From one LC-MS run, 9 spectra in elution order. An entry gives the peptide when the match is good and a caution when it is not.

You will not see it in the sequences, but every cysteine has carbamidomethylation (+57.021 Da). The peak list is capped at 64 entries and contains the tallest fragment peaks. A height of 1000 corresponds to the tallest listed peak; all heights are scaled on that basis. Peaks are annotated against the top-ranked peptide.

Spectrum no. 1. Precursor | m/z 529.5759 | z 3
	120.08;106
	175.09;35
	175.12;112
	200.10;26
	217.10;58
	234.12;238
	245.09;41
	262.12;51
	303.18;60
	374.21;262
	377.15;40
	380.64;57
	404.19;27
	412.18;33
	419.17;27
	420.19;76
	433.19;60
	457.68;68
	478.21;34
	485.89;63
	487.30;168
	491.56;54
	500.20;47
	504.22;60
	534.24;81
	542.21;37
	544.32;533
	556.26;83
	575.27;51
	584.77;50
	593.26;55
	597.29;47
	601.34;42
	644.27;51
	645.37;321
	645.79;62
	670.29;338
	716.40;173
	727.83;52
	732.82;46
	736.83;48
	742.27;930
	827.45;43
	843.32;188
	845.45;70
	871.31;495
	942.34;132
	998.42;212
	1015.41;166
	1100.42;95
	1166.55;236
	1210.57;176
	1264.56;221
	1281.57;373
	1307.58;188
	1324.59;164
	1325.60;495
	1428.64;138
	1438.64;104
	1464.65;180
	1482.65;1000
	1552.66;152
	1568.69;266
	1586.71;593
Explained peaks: y1 = 175.12, y2 = 303.18, y3 = 374.21, y4 = 487.30, y5 = 544.32, y6 = 645.37, y7 = 716.40, y8 = 845.45, y9 = 998.42, y10²⁺ = 556.26, y11 = 1210.57, y11³⁺ = 404.19, y12 = 1325.60, y13²⁺ = 736.83, y13³⁺ = 491.56, b2 = 262.12, b3 = 377.15, b6 = 742.27, b7 = 871.31, b8 = 942.34, b10 = 1100.42, y12-H2O = 1307.58, y13-H2O²⁺ = 727.83, b2-NH3 = 245.09, a2 = 234.12, a7 = 843.32, parent = 1586.71, immonium F = 120.08
Best candidate: NFDVLDEATGLAQR and a calcium ion in place of two protons (+37.947 Da), position not fixed by the fragments
Posterior probability: 90%
Observed mass: 1585.706 Da

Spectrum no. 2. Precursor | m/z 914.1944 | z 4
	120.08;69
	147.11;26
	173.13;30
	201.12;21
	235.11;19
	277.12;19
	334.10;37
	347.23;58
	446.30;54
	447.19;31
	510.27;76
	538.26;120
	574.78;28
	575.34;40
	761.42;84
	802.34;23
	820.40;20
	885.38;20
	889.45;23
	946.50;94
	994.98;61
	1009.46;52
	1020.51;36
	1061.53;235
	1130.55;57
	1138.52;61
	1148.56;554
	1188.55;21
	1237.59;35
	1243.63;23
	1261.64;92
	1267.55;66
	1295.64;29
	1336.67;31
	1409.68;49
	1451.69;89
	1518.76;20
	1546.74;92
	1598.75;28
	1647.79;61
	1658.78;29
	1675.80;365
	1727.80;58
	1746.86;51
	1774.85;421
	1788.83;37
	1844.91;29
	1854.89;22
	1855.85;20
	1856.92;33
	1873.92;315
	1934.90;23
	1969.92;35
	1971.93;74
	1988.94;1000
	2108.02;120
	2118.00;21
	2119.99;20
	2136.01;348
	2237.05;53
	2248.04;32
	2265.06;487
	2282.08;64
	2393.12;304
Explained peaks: y1 = 147.11, y3 = 347.23, y4 = 446.30, y5 = 575.34, y6 = 761.42, y8 = 946.50, y9 = 1061.53, y11 = 1261.64, y18 = 2108.02, b2 = 201.12, b5 = 538.26, b8 = 820.40, b10 = 1020.51, b11²⁺ = 574.78, b12 = 1295.64, b13 = 1409.68, b14 = 1546.74, b16 = 1774.85, b17 = 1873.92, b18 = 1988.94, b18²⁺ = 994.98, b19 = 2136.01, b20 = 2265.06, b21 = 2393.12, y11-H2O = 1243.63, y14-H2O = 1647.79, b18-NH3 = 1971.93, b19-H2O = 2118.00, b20-NH3 = 2248.04, b21-NH3²⁺ = 1188.55, a2 = 173.13, a5 = 510.27, a16 = 1746.86, a20 = 2237.05, int FE = 277.12, immonium F = 120.08
Best candidate: SIEAHPNATVQFNHEVVDFEQLSN(+0.98)GQWEVTVK
Posterior probability: 99%
Modified residues: deamidation on N24; Calculated monoisotopic mass: 3652.7434 Da; Error: +1.4 ppm; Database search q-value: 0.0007; Observed mass: 3652.748 Da

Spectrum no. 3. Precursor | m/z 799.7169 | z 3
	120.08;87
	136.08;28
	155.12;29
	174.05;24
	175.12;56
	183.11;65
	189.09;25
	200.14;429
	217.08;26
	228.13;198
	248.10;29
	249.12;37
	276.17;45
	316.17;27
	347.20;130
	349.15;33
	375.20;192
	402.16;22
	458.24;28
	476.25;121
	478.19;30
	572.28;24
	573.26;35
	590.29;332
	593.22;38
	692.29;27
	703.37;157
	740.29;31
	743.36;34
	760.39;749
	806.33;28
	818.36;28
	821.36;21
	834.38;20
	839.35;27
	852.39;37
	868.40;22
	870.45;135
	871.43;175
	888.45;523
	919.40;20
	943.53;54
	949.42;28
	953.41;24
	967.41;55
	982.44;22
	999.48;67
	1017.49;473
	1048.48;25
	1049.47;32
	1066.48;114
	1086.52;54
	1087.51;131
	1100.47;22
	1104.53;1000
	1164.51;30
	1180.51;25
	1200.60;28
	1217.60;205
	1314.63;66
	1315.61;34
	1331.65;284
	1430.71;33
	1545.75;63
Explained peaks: y1 = 175.12, y2 = 276.17, y3 = 347.20, y5 = 590.29, y6 = 703.37, y7 = 760.39, y8 = 888.45, y9 = 1017.49, y10 = 1104.53, y11 = 1217.60, y12 = 1331.65, y13 = 1430.71, y14 = 1545.75, b2 = 228.13, b3 = 375.20, b4 = 476.25, b7 = 852.39, b8 = 967.41, b9 = 1066.48, b10 = 1180.51, y5-H2O = 572.28, y5-NH3 = 573.26, y7-NH3 = 743.36, y8-H2O = 870.45, y8-NH3 = 871.43, y9-H2O = 999.48, y10-H2O = 1086.52, y10-NH3 = 1087.51, y11-NH3 = 1200.60, y12-NH3 = 1314.63, b4-H2O = 458.24, b7-H2O = 834.38, b9-H2O = 1048.48, b9-NH3 = 1049.47, a2 = 200.14, int SE-CO = 189.09, int SE = 217.08, int GW(+3.99) = 248.10, int FT = 249.12, int TGW(+3.99) = 349.15, int SEQG = 402.16, int TGW(+3.99)E = 478.19, immonium F = 120.08
Best candidate: NLFTGW(+3.99)EDVNLSEQGINEATR
Posterior probability: 85%
Modified residues: oxidation to kynurenine on W6; Calculated monoisotopic mass: 2396.1244 Da; Error: +1.9 ppm; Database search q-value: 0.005; Observed mass: 2396.129 Da

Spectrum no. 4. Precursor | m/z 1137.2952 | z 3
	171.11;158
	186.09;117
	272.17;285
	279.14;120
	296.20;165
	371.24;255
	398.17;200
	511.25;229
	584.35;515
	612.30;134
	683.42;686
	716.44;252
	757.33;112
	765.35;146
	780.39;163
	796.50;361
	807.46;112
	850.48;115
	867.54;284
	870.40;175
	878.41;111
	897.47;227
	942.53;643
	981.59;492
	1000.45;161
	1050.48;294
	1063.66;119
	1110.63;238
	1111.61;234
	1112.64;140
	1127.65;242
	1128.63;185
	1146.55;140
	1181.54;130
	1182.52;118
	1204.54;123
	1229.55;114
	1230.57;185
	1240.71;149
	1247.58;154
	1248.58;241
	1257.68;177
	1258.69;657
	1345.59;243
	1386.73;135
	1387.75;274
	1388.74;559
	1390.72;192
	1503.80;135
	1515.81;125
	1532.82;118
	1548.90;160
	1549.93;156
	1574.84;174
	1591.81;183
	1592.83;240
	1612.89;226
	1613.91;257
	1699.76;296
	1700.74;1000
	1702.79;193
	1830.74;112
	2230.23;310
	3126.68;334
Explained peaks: y6 = 716.44, y8 = 942.53, y10 = 1127.65, y14 = 1612.89, y15²⁺ = 850.48, y21 = 2230.23, y31 = 3126.68, b2 = 171.11, y10-NH3 = 1110.63, y14-CH4SO = 1548.90, b29-NH3²⁺ = 1387.75, y14 M+1 = 1613.91
Best candidate: GLLPGN(+0.98)GAITSVVSVSTGVSPQFIGKPEPIIM(+15.99)VK
Posterior probability: 85%
Next best: GLLPGNGAITSVVSVSTGVSPQ(+0.98)FIGKPEPIIM(+15.99)VK (5%)
Modified residues: deamidation on N6 and oxidation on M32; Calculated monoisotopic mass: 3408.8578 Da; Error: +1.7 ppm; Observed mass: 3408.864 Da

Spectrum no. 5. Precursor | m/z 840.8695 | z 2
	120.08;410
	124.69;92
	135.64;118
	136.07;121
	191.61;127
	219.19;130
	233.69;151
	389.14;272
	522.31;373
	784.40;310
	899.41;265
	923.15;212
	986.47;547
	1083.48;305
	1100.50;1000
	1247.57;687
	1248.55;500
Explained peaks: y4 = 522.31, y6 = 784.40, y9 = 1100.50, y10 = 1247.57, y9-NH3 = 1083.48, immonium F = 120.08
Best candidate: NN(+0.98)GFFNSDFDSIFR
Posterior probability: 80%
Next best: N(+0.98)NGFFNSDFDSIFR (5%)
Observed mass: 1679.724 Da

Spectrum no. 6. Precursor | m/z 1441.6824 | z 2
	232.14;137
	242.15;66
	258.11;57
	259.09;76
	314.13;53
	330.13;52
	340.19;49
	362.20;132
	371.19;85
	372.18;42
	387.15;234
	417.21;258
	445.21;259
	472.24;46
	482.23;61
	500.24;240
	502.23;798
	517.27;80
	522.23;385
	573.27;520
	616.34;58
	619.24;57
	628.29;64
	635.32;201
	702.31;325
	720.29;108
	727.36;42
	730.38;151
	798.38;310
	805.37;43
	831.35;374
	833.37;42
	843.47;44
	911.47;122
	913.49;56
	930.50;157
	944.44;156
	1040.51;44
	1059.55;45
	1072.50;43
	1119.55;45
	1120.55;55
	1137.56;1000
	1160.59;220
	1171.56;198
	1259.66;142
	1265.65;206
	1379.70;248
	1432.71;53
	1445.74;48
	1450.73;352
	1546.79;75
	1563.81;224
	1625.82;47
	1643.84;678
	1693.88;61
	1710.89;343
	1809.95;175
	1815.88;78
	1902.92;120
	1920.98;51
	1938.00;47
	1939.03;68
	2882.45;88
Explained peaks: y2 = 232.14, y5 = 517.27, y6 = 616.34, y8 = 730.38, y9 = 843.47, y10 = 930.50, y11 = 1059.55, y12 = 1160.59, y13 = 1259.66, y14 = 1445.74, y15 = 1546.79, y16 = 1643.84, y18 = 1815.88, y19 = 1902.92, b3 = 314.13, b6 = 720.29, b7 = 833.37, y16-H2O = 1625.82, y22-H2O²⁺ = 1137.56, a7 = 805.37, int PDYNE = 619.24
Best candidate: TPDYNELFSGDPTWVTESIGGVGIDGR
Posterior probability: 99%
Modified residues: none; Calculated monoisotopic mass: 2881.3406 Da; Error: +3.3 ppm; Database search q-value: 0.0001; Observed mass: 2881.350 Da

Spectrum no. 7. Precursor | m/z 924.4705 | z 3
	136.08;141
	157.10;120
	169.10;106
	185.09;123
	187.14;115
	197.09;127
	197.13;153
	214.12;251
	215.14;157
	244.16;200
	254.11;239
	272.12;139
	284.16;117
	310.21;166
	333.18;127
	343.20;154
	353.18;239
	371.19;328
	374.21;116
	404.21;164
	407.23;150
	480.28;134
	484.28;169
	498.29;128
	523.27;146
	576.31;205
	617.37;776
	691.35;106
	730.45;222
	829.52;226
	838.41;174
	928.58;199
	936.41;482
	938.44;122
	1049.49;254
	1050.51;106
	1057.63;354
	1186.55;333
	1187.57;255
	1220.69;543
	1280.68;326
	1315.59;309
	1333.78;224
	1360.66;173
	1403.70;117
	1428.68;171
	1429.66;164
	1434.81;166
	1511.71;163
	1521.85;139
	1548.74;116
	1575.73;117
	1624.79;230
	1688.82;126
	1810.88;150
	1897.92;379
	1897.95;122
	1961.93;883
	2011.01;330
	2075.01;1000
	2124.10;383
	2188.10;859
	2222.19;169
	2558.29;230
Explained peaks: y3 = 333.18, y4 = 404.21, y8 = 936.41, y9 = 1049.49, y10 = 1186.55, y11 = 1315.59, y12 = 1428.68, y17 = 1961.93, y18 = 2075.01, y19 = 2188.10, y23 = 2558.29, b2 = 214.12, y13-CH4SO = 1511.71, y14-CH4SO = 1624.79, y17-CH4SO = 1897.92, y18-CH4SO = 2011.01, y19-CH4SO = 2124.10, b2-NH3 = 197.09, b15-CH4SO = 1521.85, int PSS-H2O = 254.11, int PSS = 272.12, int PSSV = 371.19, int PSSVI = 484.28
Best candidate: VNPSSVILSSVLM(+15.99)LEHLGW(+31.99)QEAADK
Posterior probability: 85%
Modified residues: oxidation on M13 and dioxidation on W19; Calculated monoisotopic mass: 2770.3847 Da; Error: +1.8 ppm; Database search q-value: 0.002; Observed mass: 2770.390 Da

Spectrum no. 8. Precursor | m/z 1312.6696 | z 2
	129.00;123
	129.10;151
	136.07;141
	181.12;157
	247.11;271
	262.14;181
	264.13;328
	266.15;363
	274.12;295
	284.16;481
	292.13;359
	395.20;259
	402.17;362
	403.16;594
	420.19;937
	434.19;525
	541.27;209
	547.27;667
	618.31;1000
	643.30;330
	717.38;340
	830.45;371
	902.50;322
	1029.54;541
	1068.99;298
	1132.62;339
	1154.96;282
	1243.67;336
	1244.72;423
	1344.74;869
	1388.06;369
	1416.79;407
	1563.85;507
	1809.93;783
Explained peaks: y2 = 262.14, y4 = 434.19, y5 = 547.27, y6 = 618.31, y7 = 717.38, y8 = 830.45, y11 = 1029.54, y13 = 1243.67, y14 = 1344.74, b2 = 292.13, b3 = 420.19, y1-H2O = 129.10, b2-H2O = 274.12, b3-H2O = 402.17, b3-NH3 = 403.16, a2 = 264.13, int PSV-H2O = 266.15, int PSV = 284.16, immonium Y = 136.07
Best candidate: QYQPSVIMDFATLTGAAIVALGDDK
Posterior probability: 90%
Modified residues: none; Calculated monoisotopic mass: 2623.3204 Da; Error: +1.6 ppm; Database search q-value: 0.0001; Observed mass: 2623.325 Da; Cleavage: one end was not made by the enzyme

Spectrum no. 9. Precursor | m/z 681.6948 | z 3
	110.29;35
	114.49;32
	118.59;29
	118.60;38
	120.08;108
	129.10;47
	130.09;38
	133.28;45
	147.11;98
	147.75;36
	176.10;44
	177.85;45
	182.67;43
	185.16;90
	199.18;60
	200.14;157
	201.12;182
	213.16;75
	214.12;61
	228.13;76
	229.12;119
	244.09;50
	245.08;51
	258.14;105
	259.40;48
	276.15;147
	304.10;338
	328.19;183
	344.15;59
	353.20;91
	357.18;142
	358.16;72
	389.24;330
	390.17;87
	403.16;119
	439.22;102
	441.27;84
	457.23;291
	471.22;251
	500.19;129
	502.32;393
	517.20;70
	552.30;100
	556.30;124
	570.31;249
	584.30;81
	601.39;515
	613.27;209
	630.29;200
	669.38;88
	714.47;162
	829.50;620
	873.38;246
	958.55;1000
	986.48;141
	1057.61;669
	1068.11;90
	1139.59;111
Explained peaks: y1 = 147.11, y2 = 276.15, y3 = 389.24, y4 = 502.32, y5 = 601.39, y6 = 714.47, y7 = 829.50, y8 = 958.55, y9 = 1057.61, b3 = 304.10, b4 = 403.16, b5 = 517.20, b6 = 630.29, b8 = 873.38, y1-H2O = 129.10, y1-NH3 = 130.09, y2-H2O = 258.14, b5-NH3 = 500.19, b6-NH3 = 613.27, int IV-CO = 185.16, int NL-CO = 200.14, int DI-CO = 201.12, int IV = 213.16, int VN = 214.12, int NL = 228.13, int DI = 229.12, int QD = 244.09, int ED = 245.08, int DIV = 328.19, int VED = 344.15, int LQD = 357.18, int EDI = 358.16, int DIVI = 441.27, int DIVE = 457.23, int NLQD = 471.22
Best candidate: DGMVNLQDIVEDIVIIEK
Posterior probability: 99%
Modified residues: none; Calculated monoisotopic mass: 2042.0606 Da; Error: +1.0 ppm; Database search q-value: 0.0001; Observed mass: 2042.063 Da

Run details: Source species: Staphylococcus aureus. Digestion: trypsin. Note that the instrument was Orbitrap Fusion Lumos.